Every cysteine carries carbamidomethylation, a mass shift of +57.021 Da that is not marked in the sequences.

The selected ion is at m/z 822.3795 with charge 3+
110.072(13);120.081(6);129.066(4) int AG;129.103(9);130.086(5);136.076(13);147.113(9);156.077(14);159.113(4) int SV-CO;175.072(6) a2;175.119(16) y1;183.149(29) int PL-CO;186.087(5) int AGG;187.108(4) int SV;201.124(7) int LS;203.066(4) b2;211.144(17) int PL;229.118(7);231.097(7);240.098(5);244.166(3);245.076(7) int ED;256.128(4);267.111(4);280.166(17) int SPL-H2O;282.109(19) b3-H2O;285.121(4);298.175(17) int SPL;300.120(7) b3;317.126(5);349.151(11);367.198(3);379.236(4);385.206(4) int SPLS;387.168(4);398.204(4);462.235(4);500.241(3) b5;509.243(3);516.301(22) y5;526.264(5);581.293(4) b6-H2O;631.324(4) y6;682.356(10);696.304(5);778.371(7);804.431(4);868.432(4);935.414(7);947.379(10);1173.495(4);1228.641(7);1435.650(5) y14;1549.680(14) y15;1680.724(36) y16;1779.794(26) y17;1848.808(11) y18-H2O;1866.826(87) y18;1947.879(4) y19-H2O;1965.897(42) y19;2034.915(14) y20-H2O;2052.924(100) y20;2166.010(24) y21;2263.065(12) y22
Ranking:
1) DSPLSVSVMNTTTGGEEEDAGGRR (confidence 99%)
Modified residues: none; Error: +1.2 ppm; Bonds covered: 12 of 23; Observed mass: 2464.117 Da

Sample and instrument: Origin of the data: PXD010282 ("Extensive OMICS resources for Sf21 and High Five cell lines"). The study's record names Spodoptera frugiperda and Trichoplusia ni. The peptides result from digestion with trypsin. The peak lists were processed by MaxQuant, which moves fragments of known charge to their 1+ m/z.